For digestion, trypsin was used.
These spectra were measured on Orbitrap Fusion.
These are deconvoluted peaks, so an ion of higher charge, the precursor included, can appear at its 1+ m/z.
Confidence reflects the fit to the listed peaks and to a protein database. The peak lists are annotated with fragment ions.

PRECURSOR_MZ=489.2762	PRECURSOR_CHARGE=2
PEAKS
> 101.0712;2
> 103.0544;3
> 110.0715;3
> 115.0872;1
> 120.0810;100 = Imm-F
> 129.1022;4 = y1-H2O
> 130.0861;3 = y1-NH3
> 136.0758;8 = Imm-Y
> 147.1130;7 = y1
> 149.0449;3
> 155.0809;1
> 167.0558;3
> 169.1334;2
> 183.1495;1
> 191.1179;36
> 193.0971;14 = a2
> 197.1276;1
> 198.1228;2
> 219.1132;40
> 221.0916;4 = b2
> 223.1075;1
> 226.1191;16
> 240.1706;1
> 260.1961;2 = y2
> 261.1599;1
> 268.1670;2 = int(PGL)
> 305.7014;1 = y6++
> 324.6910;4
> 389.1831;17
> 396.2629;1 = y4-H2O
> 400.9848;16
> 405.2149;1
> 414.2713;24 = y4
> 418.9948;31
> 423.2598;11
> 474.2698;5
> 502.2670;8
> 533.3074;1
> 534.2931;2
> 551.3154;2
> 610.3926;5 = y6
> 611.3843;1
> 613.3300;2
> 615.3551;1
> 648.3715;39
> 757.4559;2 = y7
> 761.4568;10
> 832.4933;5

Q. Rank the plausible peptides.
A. GYFPVPGLK
P(correct): 95%
Alternative assignments: none close